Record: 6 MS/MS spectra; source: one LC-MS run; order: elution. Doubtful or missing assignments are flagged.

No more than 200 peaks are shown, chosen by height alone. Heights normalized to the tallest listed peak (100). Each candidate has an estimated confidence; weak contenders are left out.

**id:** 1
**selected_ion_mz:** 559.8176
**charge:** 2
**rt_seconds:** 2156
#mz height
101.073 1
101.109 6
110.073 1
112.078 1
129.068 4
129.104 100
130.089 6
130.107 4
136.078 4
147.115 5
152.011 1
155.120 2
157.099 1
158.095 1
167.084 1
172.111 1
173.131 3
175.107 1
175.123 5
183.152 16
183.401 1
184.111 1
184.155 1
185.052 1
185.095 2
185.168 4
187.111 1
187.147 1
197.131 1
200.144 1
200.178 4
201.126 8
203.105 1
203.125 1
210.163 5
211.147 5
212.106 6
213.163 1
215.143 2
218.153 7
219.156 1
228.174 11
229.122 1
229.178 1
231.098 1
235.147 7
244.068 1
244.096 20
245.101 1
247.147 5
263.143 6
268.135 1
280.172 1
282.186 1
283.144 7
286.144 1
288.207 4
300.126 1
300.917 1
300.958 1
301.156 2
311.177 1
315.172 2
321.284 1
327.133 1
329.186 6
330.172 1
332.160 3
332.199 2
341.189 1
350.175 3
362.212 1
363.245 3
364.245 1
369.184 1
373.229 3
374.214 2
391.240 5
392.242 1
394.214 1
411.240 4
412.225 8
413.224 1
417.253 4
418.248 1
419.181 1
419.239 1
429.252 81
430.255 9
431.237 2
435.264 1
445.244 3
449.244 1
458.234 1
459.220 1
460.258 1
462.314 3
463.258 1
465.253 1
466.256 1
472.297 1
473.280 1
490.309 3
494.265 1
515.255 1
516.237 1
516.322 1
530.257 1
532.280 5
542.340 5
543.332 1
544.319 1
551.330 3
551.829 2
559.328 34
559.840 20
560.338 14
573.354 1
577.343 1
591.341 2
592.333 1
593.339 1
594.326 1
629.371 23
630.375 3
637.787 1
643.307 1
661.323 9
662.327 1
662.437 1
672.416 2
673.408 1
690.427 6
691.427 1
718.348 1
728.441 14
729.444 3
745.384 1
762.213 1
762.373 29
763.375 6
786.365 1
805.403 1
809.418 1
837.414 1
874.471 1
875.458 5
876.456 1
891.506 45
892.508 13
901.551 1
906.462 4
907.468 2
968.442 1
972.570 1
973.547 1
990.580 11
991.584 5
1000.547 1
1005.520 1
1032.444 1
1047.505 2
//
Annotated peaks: none made
Leading candidate: no reliable match
Measured neutral mass: 1117.621 Da

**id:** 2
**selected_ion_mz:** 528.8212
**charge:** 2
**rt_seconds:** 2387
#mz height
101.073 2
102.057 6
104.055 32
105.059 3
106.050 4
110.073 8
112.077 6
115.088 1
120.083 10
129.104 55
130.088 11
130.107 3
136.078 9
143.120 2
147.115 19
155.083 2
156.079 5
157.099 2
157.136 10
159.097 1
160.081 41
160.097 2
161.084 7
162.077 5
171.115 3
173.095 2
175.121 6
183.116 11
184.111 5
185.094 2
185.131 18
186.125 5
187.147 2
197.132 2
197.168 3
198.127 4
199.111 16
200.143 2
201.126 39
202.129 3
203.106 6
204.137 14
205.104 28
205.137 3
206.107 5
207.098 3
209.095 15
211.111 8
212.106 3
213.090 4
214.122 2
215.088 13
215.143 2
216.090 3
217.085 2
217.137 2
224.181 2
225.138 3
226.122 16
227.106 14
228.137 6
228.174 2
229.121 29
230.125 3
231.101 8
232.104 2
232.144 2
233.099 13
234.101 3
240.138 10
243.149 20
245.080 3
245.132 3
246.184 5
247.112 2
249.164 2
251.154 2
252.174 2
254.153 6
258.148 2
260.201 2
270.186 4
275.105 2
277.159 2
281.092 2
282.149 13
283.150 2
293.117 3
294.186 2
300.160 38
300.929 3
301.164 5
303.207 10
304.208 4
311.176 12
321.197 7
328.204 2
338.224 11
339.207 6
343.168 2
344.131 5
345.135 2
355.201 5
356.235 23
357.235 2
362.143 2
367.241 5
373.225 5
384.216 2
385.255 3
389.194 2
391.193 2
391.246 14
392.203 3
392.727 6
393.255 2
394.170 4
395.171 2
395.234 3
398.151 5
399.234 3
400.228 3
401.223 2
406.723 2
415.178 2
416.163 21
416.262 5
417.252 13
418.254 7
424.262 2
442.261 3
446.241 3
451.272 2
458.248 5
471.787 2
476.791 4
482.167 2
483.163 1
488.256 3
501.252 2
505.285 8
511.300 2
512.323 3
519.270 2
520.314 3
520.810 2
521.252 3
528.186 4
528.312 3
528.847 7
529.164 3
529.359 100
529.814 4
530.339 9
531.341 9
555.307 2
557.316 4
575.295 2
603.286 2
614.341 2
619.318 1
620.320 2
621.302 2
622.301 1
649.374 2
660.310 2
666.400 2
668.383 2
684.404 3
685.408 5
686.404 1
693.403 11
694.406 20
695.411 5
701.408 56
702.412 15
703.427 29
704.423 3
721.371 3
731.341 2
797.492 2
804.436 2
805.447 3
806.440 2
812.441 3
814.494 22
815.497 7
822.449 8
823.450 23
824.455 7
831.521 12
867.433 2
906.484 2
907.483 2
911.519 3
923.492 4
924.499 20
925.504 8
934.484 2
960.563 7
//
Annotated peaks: y1 +K = 147.115, y2 +F = 294.186, y4 +NP = 505.285, y6 +PV = 701.408, y7 +L = 814.494, b2 +NK = 243.149, b3 +L = 356.235, b6 +PVN = 666.400, y1-H2O = 129.104, y1-NH3 = 130.088, y2-NH3 = 277.159, y4-NH3 = 488.256, y7-NH3^2+ = 399.234, b2-H2O = 225.138, b2-NH3 = 226.122, b3-H2O = 338.224, b3-NH3 = 339.207, b6-NH3 = 649.374, b7-H2O^2+ = 373.225, prec-NH3^2+ = 520.314, int(PVN) = 311.176, int(LPVN) = 424.262, int(VNPF) = 458.248, Imm-F = 120.083, y1-H2O isotope = 130.107, b3 isotope = 357.235, y6 isotope = 702.412, y7 isotope = 815.497
Leading candidate: NKLPVNPFK (prob. 0.70)
Measured neutral mass: 1055.628 Da
Further peaks fit a co-eluting peptide: MTEYLNVGK, charge 2, m/z 527.77; its peaks: y2 = 204.137, b2 = 233.099, y3 = 303.207, b3 = 362.143, y4 = 417.252, y5 = 530.339, y6 = 693.403, y7 = 822.449, y8 = 923.492

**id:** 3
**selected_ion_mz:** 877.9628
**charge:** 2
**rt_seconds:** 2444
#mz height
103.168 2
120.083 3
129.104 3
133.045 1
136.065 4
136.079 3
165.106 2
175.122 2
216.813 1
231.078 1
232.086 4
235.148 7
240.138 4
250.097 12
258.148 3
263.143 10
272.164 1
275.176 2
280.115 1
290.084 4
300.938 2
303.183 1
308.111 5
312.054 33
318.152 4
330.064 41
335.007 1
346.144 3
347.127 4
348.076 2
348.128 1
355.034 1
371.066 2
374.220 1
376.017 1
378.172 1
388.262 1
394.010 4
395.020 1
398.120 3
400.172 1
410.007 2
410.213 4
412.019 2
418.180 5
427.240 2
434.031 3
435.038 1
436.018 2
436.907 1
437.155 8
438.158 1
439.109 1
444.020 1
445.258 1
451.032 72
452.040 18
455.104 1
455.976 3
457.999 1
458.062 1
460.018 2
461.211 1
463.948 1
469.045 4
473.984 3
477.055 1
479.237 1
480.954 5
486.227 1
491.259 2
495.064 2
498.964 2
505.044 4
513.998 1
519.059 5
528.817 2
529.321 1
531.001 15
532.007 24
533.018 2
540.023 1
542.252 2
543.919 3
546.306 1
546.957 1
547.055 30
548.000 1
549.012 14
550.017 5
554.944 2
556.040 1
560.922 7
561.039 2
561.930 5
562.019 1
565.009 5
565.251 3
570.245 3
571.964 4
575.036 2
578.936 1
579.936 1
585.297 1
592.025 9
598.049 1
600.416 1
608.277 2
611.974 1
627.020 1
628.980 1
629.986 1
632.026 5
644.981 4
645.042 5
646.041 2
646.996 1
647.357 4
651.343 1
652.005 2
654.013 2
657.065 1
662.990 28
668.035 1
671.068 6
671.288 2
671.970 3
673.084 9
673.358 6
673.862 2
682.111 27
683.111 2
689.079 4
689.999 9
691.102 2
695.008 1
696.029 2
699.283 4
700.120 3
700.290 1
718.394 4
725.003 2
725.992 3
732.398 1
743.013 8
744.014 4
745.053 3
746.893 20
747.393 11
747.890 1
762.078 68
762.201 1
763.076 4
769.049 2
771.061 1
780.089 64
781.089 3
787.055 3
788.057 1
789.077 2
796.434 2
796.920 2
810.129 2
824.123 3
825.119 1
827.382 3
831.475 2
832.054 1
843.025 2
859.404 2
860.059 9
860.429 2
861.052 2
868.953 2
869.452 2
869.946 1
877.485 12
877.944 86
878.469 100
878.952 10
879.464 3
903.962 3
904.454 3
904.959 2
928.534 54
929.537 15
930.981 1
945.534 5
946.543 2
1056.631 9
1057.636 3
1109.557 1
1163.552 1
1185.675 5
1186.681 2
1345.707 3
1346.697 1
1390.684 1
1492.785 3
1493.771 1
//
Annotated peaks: y1 +R = 175.122, y3 +GA = 303.183, y4 +A = 374.220, y5 +A = 445.258, y6 +T = 546.306, y7 +T = 647.357, y8 +A = 718.394, y9 +L = 831.475, y10 +P = 928.534, y11 +K = 1056.631, y11^2+ = 528.817, y12 +E = 1185.675, y13 +C(cam) = 1345.707, y13^2+ = 673.358, y14 +F = 1492.785, y14^2+ = 746.893, y15^2+ +V = 796.434, b2 +YV = 263.143, b3 +F = 410.213, b4 +C(cam) = 570.245, b6 +EK = 827.382, a2 = 235.148, a4 = 542.252, prec-H2O^2+ = 868.953, Imm-F = 120.083, Imm-C(cam) = 133.045, Imm-Y = 136.079, y11^2+ isotope = 529.321, y13^2+ isotope = 673.862, y14^2+ isotope = 747.393, y14^2+ 2nd isotope = 747.890, prec-H2O^2+ isotope = 869.452, prec-H2O^2+ 2nd isotope = 869.946, y10 isotope = 929.537, y11 isotope = 1057.636, y12 isotope = 1186.681
Leading candidate: YVFC(cam)EKPLATTAAGAR (prob. 0.99)
Elemental formula: C78H123N21O23S; Precursor error: +16.5 ppm; Explained intensity: 16%; Backbone bonds with an ion: 14 of 15; Measured neutral mass: 1753.911 Da

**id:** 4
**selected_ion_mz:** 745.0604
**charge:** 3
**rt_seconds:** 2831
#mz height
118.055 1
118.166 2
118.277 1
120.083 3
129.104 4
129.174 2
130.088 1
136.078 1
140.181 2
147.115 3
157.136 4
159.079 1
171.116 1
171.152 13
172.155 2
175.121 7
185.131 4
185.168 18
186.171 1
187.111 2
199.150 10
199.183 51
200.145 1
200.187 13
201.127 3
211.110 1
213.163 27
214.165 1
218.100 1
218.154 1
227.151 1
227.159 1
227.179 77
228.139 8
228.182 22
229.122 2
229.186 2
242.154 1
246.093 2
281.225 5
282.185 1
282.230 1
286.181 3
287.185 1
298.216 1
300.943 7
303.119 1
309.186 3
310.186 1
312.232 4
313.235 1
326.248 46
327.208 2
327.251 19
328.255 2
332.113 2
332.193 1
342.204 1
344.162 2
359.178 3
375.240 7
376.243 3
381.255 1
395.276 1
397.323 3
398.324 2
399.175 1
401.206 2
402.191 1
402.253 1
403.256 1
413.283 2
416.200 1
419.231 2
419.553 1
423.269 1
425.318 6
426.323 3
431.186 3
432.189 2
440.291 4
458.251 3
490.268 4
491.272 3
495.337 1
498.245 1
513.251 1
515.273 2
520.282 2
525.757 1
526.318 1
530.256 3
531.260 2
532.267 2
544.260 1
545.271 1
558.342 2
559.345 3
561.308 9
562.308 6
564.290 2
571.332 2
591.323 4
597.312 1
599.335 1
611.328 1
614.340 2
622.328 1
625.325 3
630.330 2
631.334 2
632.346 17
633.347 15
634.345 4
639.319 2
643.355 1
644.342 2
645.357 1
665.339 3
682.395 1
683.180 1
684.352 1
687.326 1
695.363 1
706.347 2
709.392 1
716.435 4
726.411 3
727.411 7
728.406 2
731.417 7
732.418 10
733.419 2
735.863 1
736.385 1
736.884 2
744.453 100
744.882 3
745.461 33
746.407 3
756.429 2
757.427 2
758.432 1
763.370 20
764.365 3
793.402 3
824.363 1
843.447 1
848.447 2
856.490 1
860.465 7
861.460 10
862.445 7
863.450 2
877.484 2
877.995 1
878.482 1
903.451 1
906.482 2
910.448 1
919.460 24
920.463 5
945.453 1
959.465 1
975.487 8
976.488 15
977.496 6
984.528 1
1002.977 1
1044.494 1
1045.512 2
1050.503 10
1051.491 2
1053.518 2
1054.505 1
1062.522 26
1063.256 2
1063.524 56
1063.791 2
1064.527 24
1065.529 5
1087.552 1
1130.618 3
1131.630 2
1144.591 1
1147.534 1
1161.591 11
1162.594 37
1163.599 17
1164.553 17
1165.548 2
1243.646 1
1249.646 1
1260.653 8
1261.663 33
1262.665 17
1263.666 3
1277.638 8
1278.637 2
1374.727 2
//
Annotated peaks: y1 +K = 147.115, y2 +A = 218.154, y6 = 564.290, y7 +T = 665.339, y8 +Q = 793.402, y9 +I = 906.482, y10 +M(ox) = 1053.518, y12 +PV = 1249.646, y12^2+ = 625.325, b2 +AI = 185.131, b3 +L = 298.216, b11 = 984.528, y1-H2O = 129.104, y1-NH3 = 130.088, y2-NH3 = 201.127, y20-H2O^2+ = 959.465, a2 = 157.136
Leading candidate: AILSGAQAANSPVM(ox)IQTSMGAAK (prob. 0.90)
Elemental formula: C93H161N27O32S2; Precursor error: +15.7 ppm; Explained intensity: 4%; Backbone bonds with an ion: 10 of 22; Measured neutral mass: 2232.159 Da
Further peaks fit a co-eluting peptide: IIVVSDEVAADTVR, charge 2, m/z 743.92; its peaks: y1 = 175.121, b2 = 227.179, b3 = 326.248, y3 = 375.240, b4 = 425.318, y4 = 490.268, y5 = 561.308, y6 = 632.346, y7 = 731.417, b7 = 756.429, y8 = 860.465, y9 = 975.487, y10 = 1062.522, y11 = 1161.591

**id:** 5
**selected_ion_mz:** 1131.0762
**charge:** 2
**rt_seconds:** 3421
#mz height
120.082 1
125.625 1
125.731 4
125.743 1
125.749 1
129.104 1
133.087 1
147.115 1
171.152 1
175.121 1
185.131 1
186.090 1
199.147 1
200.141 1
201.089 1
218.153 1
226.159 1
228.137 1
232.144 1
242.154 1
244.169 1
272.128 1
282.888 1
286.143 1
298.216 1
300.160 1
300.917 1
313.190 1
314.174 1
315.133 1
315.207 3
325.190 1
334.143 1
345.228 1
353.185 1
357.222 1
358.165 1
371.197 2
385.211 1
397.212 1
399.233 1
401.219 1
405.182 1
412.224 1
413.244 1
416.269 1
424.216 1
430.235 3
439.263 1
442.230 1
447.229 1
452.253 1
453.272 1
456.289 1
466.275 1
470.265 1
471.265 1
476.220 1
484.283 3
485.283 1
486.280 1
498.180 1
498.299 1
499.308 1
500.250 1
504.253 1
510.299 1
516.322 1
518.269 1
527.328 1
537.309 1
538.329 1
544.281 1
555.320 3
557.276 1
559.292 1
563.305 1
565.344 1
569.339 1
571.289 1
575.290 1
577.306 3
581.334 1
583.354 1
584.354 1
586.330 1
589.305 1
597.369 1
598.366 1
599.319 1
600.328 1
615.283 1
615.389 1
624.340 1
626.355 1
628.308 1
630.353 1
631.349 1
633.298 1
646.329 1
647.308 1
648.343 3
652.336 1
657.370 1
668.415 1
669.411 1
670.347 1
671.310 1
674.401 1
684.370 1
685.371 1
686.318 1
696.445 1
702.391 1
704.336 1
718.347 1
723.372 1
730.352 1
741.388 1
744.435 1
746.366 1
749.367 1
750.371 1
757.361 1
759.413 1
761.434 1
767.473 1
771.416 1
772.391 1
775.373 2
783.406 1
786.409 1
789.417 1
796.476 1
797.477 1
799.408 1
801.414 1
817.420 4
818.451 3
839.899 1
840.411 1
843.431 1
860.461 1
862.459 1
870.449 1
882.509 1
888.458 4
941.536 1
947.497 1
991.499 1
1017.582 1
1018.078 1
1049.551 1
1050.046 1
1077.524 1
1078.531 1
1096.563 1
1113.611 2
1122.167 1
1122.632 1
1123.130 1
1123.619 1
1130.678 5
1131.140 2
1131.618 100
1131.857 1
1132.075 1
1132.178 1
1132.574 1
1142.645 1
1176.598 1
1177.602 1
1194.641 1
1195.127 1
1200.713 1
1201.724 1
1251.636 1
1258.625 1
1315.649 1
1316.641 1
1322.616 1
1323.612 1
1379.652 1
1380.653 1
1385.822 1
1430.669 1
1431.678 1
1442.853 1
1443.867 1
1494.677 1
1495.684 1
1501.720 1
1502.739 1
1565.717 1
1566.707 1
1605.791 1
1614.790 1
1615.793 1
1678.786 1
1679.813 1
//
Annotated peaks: y1 +R = 175.121, y2 +G = 232.144, y3 +L = 345.228, y4 +A = 416.269, y5 +M(ox) = 563.305, y7 +GE = 749.367, y8 +L = 862.459, y9 +E = 991.499, y12 +PSM(ox) = 1322.616, y13 +G = 1379.652, y14 +D = 1494.677, y15 +A = 1565.717, y16 +L = 1678.786, y16^2+ = 839.899, b2 +VV = 199.147, b3 +V = 298.216, b5 +GD = 470.265, b6 +I = 583.354, b7 +L = 696.445, b8 +A = 767.473, b9 +D = 882.509, y4-NH3 = 399.233, y5-CH4SO = 499.308, y7-CH4SO = 685.371, y12-CH4SO = 1258.625, y13-CH4SO = 1315.649, y14-CH4SO = 1430.669, y15-CH4SO = 1501.720, b5-H2O = 452.253, b6-H2O = 565.344, a2 = 171.152, b5 isotope = 471.265, b6 isotope = 584.354, y7 isotope = 750.371, y13-CH4SO isotope = 1316.641, y12 isotope = 1323.612, y13 isotope = 1380.653, y14-CH4SO isotope = 1431.678, y14 isotope = 1495.684, y15 isotope = 1566.707
Leading candidate: VVVGDILADGPSM(ox)ELGEM(ox)ALGR (prob. 0.99)
Elemental formula: C95H161N25O34S2; Precursor error: +13.2 ppm; Explained intensity: 10%; Backbone bonds with an ion: 16 of 21; Measured neutral mass: 2260.138 Da
Further peaks fit a co-eluting peptide: QVFETTLGGKPFVIEVGQIAK, charge 2, m/z 1131.15; its peaks: y1 = 147.115, y2 = 218.153, b2 = 228.137, b4 = 504.253, y5 = 516.322, y6 = 615.389, y7 = 744.435, y11 = 1200.713, y14 = 1442.853

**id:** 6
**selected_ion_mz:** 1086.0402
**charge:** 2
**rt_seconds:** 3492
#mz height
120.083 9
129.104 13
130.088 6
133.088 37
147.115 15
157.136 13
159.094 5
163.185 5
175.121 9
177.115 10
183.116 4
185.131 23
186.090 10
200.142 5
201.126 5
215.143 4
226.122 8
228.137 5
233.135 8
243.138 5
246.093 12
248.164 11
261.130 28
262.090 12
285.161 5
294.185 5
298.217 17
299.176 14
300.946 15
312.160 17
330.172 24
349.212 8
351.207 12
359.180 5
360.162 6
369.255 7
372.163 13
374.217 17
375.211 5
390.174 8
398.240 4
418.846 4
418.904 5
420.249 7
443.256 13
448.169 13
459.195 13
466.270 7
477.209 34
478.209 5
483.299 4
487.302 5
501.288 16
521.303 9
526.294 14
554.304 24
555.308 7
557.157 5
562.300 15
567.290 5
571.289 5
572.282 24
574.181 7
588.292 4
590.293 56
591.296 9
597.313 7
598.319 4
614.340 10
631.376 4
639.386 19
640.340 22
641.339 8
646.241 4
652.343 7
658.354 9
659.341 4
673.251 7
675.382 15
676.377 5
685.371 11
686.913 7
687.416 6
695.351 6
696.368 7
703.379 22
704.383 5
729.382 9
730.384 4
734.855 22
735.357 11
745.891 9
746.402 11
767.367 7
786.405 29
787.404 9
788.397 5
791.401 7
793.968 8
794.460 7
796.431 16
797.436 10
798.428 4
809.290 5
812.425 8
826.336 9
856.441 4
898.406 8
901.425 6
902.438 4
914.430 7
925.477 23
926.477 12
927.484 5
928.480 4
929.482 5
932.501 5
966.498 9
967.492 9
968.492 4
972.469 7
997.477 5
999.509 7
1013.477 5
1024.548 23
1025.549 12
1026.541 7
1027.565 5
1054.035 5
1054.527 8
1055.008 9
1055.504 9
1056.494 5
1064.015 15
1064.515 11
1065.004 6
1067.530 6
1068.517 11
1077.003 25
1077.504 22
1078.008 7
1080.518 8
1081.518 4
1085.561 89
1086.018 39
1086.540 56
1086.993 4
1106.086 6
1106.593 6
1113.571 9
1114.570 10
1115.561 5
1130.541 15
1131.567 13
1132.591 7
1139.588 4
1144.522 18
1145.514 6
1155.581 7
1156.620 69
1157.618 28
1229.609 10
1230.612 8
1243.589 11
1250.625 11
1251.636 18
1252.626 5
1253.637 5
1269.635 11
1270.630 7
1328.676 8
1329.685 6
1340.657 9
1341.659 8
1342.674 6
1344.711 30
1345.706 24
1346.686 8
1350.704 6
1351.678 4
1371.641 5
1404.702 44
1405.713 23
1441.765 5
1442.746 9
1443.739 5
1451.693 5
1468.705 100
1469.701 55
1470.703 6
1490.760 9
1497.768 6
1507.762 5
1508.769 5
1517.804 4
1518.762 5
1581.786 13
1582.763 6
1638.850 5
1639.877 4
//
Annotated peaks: y1 +K = 147.115, y2 +T = 248.164, y3 +T = 349.212, y4 +A = 420.249, y5 +T = 521.303, y6 +M = 652.343, y7 +D = 767.367, y8 +M = 898.406, y9 +V = 997.477, y10 +M(ox) = 1144.522, y11 +V = 1243.589, y12 +Q = 1371.641, y13 +P = 1468.705, y13^2+ = 734.855, y14 +L = 1581.786, y14^2+ = 791.401, b2 +IS = 201.126, b3 +E = 330.172, b4 +L = 443.256, b5 +M(ox) = 590.293, b6 +L = 703.379, b9 +PQV = 1027.565, b12 +M(ox)VM = 1404.702, y1-H2O = 129.104, y1-NH3 = 130.088, y10-CH4SO = 1080.518, y13-NH3 = 1451.693, b2-H2O = 183.116, b3-H2O = 312.160, b5-CH4SO = 526.294, b5-H2O = 572.282, b6-H2O = 685.371, a5 = 562.300, a6 = 675.382, prec-CH4SO^2+ = 1054.035, int(ELM(ox)-H2O) = 372.163, int(LM(ox)L) = 374.217, int(ELM(ox)) = 390.174, int(SELM(ox)) = 477.209, int(SELM(ox)) isotope = 478.209, b5 isotope = 591.296, b6 isotope = 704.383, y13^2+ isotope = 735.357, prec-CH4SO^2+ isotope = 1054.527, y10-CH4SO isotope = 1081.518, b12 isotope = 1405.713, y13 isotope = 1469.701, y13 2nd isotope = 1470.703
Leading candidate: ISELM(ox)LPQVM(ox)VMDMTATTK (prob. 0.90); else ISELM(ox)LPQVMVM(ox)DMTATTK (prob. 0.10)
Elemental formula: C91H159N21O31S4; Precursor error: +12.2 ppm; Explained intensity: 32%; Backbone bonds with an ion: 17 of 18; Measured neutral mass: 2170.066 Da

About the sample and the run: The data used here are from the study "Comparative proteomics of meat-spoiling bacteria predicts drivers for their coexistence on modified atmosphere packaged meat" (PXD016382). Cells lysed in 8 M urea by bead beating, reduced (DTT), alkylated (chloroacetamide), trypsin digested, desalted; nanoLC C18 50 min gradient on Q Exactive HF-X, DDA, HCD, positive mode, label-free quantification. Recorded for this sample: material: bacterial cells; medium: meat simulation medium; time: exponential growth phase. The peptides result from digestion with trypsin. Instrument: Q Exactive HF-X (fragmentation by HCD).